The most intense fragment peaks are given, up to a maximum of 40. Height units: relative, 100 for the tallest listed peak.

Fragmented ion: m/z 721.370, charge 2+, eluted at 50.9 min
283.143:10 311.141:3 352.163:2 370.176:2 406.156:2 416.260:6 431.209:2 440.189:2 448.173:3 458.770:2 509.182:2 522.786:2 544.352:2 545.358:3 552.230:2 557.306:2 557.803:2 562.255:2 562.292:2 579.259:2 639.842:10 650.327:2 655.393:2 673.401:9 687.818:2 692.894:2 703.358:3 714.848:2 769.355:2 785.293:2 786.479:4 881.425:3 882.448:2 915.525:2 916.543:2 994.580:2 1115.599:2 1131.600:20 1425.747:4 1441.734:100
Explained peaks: 416.260: y4 | 544.352: y5 +K | 673.401: y6 +E | 786.479: y7 +L | 915.525: y8 +E | 522.786: y9 2+ +E | 1131.600: y10 +S | 639.842: y11 2+ +F | 311.141: b2 +YF | 769.355: b6 | 655.393: y6-H2O | 557.306: y10-H2O 2+ | 283.143: a2 | 370.176: a3 | 1441.734: p
Interpretation: YFSEELEKGLAR
ID confidence: 99%
Mods: none | Calculated mass: 1440.7249 Da | Cleavages seen: 8 of 11 | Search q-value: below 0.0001 | Measured neutral mass: 1440.725 Da

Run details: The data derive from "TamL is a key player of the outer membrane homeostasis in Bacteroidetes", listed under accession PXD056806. Biological source: Flavobacterium johnsoniae. Digestion enzyme: trypsin. The data come from timsTOF Pro.